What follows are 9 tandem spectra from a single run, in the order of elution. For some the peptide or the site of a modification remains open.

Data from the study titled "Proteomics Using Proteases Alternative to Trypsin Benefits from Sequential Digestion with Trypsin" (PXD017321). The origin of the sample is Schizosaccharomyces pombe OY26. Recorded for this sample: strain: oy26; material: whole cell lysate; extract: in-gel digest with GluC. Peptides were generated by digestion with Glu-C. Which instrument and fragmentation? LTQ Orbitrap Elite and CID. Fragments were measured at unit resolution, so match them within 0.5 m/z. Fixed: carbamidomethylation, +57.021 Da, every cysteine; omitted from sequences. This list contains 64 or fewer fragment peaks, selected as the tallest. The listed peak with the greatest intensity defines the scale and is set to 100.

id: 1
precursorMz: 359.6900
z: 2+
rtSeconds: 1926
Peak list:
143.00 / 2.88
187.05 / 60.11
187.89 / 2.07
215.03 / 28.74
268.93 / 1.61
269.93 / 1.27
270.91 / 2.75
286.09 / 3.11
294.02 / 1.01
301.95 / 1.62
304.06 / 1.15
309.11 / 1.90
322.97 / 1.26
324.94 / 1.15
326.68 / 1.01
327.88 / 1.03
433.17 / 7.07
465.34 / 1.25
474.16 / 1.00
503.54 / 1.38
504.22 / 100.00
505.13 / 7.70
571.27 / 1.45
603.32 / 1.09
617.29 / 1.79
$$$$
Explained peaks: 504.22: y5, 187.05: a2, 215.03: b2, 505.13: y5 13C, 286.09: b6^2
Call: LTNGGKE (prob. 40%); or DVAAAKSG (prob. 30%)
The evidence is split between these peptides.

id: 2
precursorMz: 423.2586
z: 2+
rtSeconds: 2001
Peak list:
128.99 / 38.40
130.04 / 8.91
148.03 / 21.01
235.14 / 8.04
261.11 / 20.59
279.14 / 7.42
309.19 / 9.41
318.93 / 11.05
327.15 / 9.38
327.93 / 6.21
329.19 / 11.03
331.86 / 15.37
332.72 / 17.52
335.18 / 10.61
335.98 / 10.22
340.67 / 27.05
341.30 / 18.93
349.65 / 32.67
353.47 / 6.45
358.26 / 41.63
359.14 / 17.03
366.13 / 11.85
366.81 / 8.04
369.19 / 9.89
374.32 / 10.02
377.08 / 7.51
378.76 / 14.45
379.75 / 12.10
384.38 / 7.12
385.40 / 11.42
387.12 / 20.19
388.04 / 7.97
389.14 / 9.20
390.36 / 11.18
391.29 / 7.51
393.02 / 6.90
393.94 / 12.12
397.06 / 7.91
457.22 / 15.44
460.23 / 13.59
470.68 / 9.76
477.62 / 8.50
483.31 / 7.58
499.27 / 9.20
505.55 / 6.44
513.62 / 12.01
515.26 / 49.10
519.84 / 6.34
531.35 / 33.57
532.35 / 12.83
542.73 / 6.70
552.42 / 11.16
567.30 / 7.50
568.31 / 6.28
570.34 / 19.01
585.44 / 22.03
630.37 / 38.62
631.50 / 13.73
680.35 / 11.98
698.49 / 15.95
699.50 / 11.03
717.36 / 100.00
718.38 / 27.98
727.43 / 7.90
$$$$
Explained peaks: 717.36: y7, 630.37: y6, 531.35: y5, 349.65: b7^2, 718.38: y7 13C, 585.44: b6, 148.03: y1, 261.11: y2, 698.49: b7, 457.22: b5, 631.50: y6 13C, 460.23: y4, 532.35: y5 13C, 680.35: b7-H2O, 369.19: b4-NH3, 389.14: y3, 567.30: b6-H2O
Call: KSVAAKLE (prob. 99%)
Modifications: none | Calculated mass: 844.5018 Da | Precursor mass error: +1.0 ppm | Backbone bonds with an ion: 7 of 7 | Protein: Tetratricopeptide repeat protein 1 (tpr1, O42668) | Protein's organism: Schizosaccharomyces pombe | Order not shown by the fragments: none

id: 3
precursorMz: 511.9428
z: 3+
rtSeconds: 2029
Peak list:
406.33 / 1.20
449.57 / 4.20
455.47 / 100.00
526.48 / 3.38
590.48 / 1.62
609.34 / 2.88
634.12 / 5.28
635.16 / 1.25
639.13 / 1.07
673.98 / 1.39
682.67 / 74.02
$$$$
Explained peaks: 455.47: y11^3, 682.67: y11^2, 634.12: y10^2, 526.48: y8^2
Call: GIPSKHRDRPIEE (prob. 90%)
Modifications: none | Calculated mass: 1532.8059 Da | Precursor mass error: +0.4 ppm | Backbone bonds with an ion: 3 of 12 | Protein: Probable glutamate--tRNA ligase, cytoplasmic (gus1, O13775) | Protein's organism: Schizosaccharomyces pombe | Order not shown by the fragments: G1-I2, S4-K5, H6-E13

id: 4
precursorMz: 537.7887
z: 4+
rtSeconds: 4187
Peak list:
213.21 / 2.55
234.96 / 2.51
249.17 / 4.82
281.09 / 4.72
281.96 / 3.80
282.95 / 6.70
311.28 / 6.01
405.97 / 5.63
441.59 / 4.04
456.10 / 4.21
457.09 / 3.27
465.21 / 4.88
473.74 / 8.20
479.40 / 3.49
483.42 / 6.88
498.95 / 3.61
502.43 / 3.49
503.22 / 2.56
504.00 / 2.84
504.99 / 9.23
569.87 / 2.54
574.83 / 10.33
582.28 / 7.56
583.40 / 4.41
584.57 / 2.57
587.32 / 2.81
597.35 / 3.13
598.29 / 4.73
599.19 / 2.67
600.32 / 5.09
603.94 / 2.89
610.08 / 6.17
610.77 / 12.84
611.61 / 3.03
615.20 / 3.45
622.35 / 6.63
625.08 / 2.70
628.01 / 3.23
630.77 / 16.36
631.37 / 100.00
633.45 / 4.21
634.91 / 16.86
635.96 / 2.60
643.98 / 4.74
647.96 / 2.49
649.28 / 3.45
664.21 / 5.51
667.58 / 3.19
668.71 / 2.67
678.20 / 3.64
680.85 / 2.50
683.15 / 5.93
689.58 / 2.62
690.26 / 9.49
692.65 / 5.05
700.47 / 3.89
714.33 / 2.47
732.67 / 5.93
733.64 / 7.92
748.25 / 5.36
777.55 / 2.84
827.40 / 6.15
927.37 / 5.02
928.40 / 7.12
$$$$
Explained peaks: no ion series assigned
Call: not identified

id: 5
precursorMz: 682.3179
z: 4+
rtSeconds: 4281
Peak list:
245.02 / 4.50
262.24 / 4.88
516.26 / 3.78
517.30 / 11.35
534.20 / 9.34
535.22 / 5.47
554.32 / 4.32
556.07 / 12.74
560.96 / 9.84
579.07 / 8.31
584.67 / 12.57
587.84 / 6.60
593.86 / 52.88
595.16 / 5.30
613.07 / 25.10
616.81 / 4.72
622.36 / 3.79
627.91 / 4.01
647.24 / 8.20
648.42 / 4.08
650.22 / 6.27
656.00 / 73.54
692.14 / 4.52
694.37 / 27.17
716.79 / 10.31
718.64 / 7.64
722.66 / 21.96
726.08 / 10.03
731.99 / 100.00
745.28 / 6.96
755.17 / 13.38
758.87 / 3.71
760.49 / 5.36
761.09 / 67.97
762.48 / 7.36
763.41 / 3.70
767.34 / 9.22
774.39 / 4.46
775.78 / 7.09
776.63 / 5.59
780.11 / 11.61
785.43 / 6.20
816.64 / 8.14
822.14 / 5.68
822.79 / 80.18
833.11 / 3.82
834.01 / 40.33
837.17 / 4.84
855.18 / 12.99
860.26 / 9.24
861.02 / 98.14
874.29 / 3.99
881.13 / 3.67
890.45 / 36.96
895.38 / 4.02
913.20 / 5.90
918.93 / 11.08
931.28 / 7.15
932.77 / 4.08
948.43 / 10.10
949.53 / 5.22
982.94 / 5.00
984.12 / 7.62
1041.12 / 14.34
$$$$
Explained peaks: 731.99: b20^3, 822.79: b23^3, 656.00: b18^3, 761.09: b21^3, 593.86: b16^3, 694.37: b19^3, 556.07: b15^3, 780.11: b22^3 or y21-H2O^3, 918.93: b17^2, 948.43: y9, 560.96: b11^2, 534.20: y5, 767.34: b14-NH3^2 or b14-H2O^2, 647.24: y6, 718.64: b13^2, 762.48: y7, 775.78: b14^2, 745.28: y7-NH3, 949.53: y9 13C, 982.94: b18^2, 262.24: y2, 648.42: y6 13C, 516.26: y5-H2O, 763.41: y7 13C
Call: GKKGKKSGYADWEDDLGEDISGQNE (prob. 98%)
Modifications: none | Calculated mass: 2725.2467 Da | Precursor mass error: -1.6 ppm | Backbone bonds with an ion: 11 of 24 | Protein: Eukaryotic translation initiation factor 5B (SPAC56F8.03, Q10251) | Protein's organism: Schizosaccharomyces pombe | Order not shown by the fragments: G1-D11, W12-E13, G22-Q23, N24-E25

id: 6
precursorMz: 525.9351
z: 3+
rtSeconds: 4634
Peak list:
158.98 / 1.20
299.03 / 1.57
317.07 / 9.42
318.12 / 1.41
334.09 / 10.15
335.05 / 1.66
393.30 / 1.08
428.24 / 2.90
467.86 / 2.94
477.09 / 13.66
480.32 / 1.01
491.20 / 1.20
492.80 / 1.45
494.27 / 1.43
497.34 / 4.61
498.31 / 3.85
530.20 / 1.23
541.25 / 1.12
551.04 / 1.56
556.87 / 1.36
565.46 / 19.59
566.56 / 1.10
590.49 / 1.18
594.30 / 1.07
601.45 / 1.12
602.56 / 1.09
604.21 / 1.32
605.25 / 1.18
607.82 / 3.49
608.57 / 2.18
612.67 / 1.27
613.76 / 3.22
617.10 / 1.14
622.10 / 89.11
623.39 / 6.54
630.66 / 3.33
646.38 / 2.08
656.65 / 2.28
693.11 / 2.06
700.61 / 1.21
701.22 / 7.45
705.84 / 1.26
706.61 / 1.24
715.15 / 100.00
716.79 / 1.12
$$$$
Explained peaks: 715.15: b13^2, 622.10: b12^2, 565.46: b11^2, 477.09: b13^3 or y8^2, 334.09: y2, 317.07: y2-NH3, 623.39: b6
Call: IHGTVDNLHAAIWE (prob. 90%)
Modifications: none | Calculated mass: 1574.7841 Da | Precursor mass error: -0.4 ppm | Backbone bonds with an ion: 4 of 13 | Protein: RNA-binding protein rnc1 (rnc1, O74919) | Protein's organism: Schizosaccharomyces pombe | Order not shown by the fragments: I1-D6, N7-A11

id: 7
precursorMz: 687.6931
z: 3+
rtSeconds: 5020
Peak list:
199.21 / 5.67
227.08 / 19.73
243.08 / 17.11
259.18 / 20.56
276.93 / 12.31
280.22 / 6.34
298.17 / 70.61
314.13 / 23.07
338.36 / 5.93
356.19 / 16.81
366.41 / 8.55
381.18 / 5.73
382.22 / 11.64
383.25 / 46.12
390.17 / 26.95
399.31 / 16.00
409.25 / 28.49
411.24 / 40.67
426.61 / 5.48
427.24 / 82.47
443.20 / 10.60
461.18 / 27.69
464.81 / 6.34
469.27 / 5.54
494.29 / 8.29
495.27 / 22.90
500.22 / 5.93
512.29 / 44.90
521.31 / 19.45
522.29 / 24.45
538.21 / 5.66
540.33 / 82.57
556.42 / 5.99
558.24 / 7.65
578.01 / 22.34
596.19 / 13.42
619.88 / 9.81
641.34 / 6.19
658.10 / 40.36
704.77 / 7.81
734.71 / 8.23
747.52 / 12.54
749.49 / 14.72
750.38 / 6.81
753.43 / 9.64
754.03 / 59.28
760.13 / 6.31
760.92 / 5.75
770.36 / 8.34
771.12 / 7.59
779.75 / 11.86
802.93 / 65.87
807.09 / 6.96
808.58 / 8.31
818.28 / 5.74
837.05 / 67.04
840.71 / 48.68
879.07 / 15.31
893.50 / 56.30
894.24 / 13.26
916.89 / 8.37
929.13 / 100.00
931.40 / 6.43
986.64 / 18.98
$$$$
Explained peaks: 929.13: b17^2, 298.17: b3-NH3, 837.05: b15^2, 893.50: b16^2, 512.29: b10-H2O^2, 658.10: b12^2, 578.01: b11^2, 259.18: b5^2, 227.08: b2-NH3, 521.31: b10^2, 986.64: b18^2, 596.19: b16^3, 747.52: y7, 779.75: b14^2, 619.88: b17^3, 464.81: b9^2, 556.42: b6-H2O, 500.22: b5-NH3
Call: SRATTGKLLLLCNEDLADA (prob. 99%)
Modifications: only the fixed ones | Calculated mass: 2060.0572 Da | Precursor mass error: +0.1 ppm | Backbone bonds with an ion: 10 of 18 | Protein: Probable quinone oxidoreductase (zta1, O74489) | Protein's organism: Schizosaccharomyces pombe | Order not shown by the fragments: S1-T5, G6-L9, N13-E14

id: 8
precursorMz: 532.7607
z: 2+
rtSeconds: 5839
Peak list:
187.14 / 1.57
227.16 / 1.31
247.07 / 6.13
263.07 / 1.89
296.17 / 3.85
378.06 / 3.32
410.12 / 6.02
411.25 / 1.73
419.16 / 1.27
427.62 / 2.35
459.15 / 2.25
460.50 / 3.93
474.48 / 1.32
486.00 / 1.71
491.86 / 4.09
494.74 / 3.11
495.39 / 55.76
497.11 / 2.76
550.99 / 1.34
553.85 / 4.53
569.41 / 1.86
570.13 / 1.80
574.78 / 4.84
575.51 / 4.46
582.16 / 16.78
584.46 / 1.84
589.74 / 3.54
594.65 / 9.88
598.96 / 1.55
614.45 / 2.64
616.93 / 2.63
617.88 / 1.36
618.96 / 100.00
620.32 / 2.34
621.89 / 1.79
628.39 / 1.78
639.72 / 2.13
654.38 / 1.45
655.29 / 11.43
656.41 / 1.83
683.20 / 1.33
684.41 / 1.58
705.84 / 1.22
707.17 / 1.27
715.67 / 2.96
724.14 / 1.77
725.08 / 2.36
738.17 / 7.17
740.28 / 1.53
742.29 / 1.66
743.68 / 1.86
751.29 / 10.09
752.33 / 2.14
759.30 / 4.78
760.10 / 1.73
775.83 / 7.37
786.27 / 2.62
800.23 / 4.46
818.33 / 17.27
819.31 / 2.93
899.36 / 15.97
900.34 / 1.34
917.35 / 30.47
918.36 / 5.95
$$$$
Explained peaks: 917.35: b8, 818.33: b7, 899.36: b8-H2O, 655.29: b6, 751.29: y6, 247.07: y2, 410.12: y3, 918.36: b8 13C, 800.23: b7-H2O, 296.17: b3-H2O, 819.31: b7 13C, 752.33: y6 13C, 656.41: b6 13C, 900.34: b8-H2O 13C
Call: LSLPEDYVE (prob. 95%)
Modifications: none | Calculated mass: 1063.5074 Da | Precursor mass error: -0.5 ppm | Backbone bonds with an ion: 4 of 8 | Protein: Meiotically up-regulated gene 64 protein (mug64, Q10253) | Protein's organism: Schizosaccharomyces pombe | Order not shown by the fragments: L1-L3, P4-D6

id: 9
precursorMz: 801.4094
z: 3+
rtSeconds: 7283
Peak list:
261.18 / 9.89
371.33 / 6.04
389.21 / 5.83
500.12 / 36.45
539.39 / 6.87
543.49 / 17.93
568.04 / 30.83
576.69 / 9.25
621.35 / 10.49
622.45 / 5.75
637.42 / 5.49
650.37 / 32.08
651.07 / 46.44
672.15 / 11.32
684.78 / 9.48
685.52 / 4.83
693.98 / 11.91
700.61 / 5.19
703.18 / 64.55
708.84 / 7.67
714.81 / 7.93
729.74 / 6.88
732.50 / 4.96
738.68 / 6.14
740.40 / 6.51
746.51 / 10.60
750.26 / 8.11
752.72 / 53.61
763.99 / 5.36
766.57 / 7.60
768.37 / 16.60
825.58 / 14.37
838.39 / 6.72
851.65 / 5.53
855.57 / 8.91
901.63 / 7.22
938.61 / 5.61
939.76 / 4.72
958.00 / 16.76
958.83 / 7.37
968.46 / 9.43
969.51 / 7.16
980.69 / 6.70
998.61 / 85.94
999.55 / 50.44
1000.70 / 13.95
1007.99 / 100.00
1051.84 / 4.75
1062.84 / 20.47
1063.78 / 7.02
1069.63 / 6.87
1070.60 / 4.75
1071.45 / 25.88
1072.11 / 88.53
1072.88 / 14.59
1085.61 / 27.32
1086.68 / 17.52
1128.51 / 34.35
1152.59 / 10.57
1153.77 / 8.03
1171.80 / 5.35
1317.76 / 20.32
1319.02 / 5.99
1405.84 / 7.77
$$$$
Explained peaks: no ion series assigned
Call: no reliable match